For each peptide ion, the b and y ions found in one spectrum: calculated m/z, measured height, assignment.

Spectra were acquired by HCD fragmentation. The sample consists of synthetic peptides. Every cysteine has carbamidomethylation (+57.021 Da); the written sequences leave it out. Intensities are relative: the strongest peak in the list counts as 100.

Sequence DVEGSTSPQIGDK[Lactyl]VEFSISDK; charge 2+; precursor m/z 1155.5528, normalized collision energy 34
147.113 47 y1
215.103 82 b2
262.140 26 y2
344.145 16 b3
349.172 100 y3
401.167 43 b4
462.256 34 y4
488.199 14 b5
549.288 85 y5
696.356 68 y6
825.399 60 y7
924.467 46 y8
1124.583 31 y9
1239.610 14 y10
1296.632 91 y11
1409.716 28 y12
1634.827 55 y14

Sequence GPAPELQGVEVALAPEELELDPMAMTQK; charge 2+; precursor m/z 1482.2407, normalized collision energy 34
147.113 2 y1
155.081 4 b2
226.119 5 b3
275.171 4 y2
323.171 2 b4
376.219 15 y3
452.214 6 b5
507.260 15 y4
565.298 7 b6
578.297 15 y5
693.357 8 b7
709.337 3 y6
750.378 2 b8
806.390 100 y7
849.446 5 b9
921.417 13 y8
978.489 6 b10
1034.501 7 y9
1077.557 4 b11
1148.595 5 b12
1163.543 5 y10
1261.679 2 b13
1276.628 3 y11
1332.716 4 b14
1405.670 3 y12
1631.766 17 y14
1702.803 7 y15
1815.887 3 y16
1886.924 3 y17
1985.992 1 y18

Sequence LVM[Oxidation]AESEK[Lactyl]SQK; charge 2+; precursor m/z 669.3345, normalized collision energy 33
147.113 9 y1
213.160 36 b2
275.171 6 y2
360.195 31 b3
362.203 28 y3
431.232 4 b4
560.275 2 b5
562.320 22 y4
563.258 13 y9++
612.792 4 y10++
691.362 12 y5
778.394 60 y6
907.437 51 y7
976.466 1 b8
978.474 100 y8
1125.509 53 y9
1224.578 3 y10

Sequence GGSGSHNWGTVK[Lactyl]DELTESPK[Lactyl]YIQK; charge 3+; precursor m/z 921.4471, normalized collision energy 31
115.050 3 b2
147.113 32 y1
275.171 30 y2
299.122 1 b7++
388.255 39 y3
424.747 29 y6++
468.263 15 y7++
471.197 7 b10++
483.195 5 b6
532.785 2 y8++
551.319 45 y4
597.238 21 b7
620.789 6 b12++
678.302 23 b13++
742.824 8 b14++
751.435 5 y5
783.317 42 b8
799.366 2 b15++
840.338 10 b9
848.488 100 y6
849.890 4 b16++
911.478 4 y14++
914.411 3 b17++
935.520 91 y7
941.386 22 b10
957.927 2 b18++
1006.453 4 b19++
1040.454 56 b11
1064.562 58 y8
1106.511 2 b20++
1140.573 1 y18++
1165.610 73 y9
1240.571 18 b12
1252.619 1 y20++
1278.694 26 y10
1324.646 2 y22++
1355.597 9 b13
1407.737 8 y11
1484.640 14 b14
1522.764 7 y12
1597.724 10 b15

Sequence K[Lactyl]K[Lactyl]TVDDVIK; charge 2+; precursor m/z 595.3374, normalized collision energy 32
147.113 69 y1
260.197 37 y2
301.181 5 b4++
359.265 16 y3
401.239 60 b2
416.208 2 b6++
474.292 18 y4
495.279 5 y8++
502.287 32 b3
589.319 16 y5
601.356 6 b4
688.388 10 y6
716.383 5 b5
789.435 100 y7
831.409 34 b6
930.478 13 b7
989.551 25 y8
1043.562 2 b8

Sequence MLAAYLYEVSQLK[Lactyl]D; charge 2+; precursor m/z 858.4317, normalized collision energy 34
245.132 83 b2
316.169 29 b3
334.161 100 y2
387.206 17 b4
447.245 16 y3
550.269 23 b5
662.336 5 y5
663.353 21 b6
826.417 7 b7
955.459 17 b8
1054.528 8 b9
1382.702 4 b12

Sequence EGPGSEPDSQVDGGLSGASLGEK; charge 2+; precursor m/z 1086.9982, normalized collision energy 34
147.113 97 y1
333.177 53 y3
533.293 81 y5
748.384 80 y8
975.511 100 y11
1090.537 70 y12
1616.776 78 y17

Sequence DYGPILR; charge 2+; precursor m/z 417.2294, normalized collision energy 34
175.119 37 y1
249.674 10 y4++
279.098 7 b2
288.203 11 y2
401.287 15 y3
498.340 28 y4
555.361 100 y5

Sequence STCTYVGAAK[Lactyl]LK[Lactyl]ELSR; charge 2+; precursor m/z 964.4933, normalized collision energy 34
175.119 100 y1
262.151 52 y2
375.235 20 y3
504.278 12 y4
704.394 10 y5
817.478 16 y6
1017.594 11 y7
1159.668 39 y9
1216.690 52 y10
1315.758 22 y11

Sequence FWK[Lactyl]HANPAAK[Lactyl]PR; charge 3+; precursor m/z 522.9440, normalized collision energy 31
175.119 81 y1
272.172 12 y2
334.155 2 b2
336.169 4 b4++
356.211 9 y6++
371.687 3 b5++
428.709 6 b6++
472.288 3 y3
477.235 100 b7++
512.754 1 b8++
517.281 2 y9++
543.325 16 y4
614.362 4 y5
617.339 6 y10++
671.330 2 b4
710.378 2 y11++
711.415 18 y6
742.367 3 b5
825.458 3 y7
856.410 4 b6
896.495 1 y8
1024.500 1 b8

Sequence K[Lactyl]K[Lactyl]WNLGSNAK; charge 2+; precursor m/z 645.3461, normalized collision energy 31
147.113 29 y1
218.150 65 y2
295.169 2 y6++
332.193 9 y3
401.239 53 b2
407.727 1 b5++
419.225 11 y4
445.230 8 y8++
476.246 27 y5
545.288 4 y9++
572.293 9 b9++
587.319 16 b3
589.330 21 y6
703.373 35 y7
814.446 4 b5
889.453 100 y8
958.499 1 b7
1072.542 3 b8
1089.569 16 y9
1143.579 1 b9

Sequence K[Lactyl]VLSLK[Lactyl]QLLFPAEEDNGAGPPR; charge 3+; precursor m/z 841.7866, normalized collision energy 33
175.119 43 y1
272.172 6 y2
300.192 22 b2
407.258 21 b6++
413.276 12 b3
426.246 16 y4
471.287 19 b7++
527.829 16 b8++
554.305 12 y6
584.371 11 b9++
605.278 25 y12++
613.392 11 b5
668.347 11 y7
678.813 11 y13++
783.374 17 y8
813.508 11 b6
912.417 17 y9
941.567 36 b7
1041.460 24 y10
1054.651 18 b8
1112.497 18 y11
1209.549 100 y12
1356.618 24 y13

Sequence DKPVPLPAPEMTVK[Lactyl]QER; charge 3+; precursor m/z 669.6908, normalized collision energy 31
175.119 62 y1
244.129 31 b2
304.162 11 y2
316.672 5 y4++
325.697 4 b6++
341.182 8 b3
366.206 7 y5++
416.730 9 y6++
432.220 30 y3
440.250 43 b4
522.790 4 b10++
537.303 9 b5
595.298 52 y9++
632.336 65 y4
638.834 1 b12++
650.387 85 b6
679.343 25 y11++
688.368 8 b13++
731.405 39 y5
747.440 3 b7
818.477 42 b8
832.452 100 y6
882.472 3 y15++
963.493 52 y7
1044.572 28 b10
1092.535 30 y8
1175.613 11 b11
1189.588 34 y9
1260.625 4 y10
1276.661 1 b12
1357.678 8 y11
1375.729 2 b13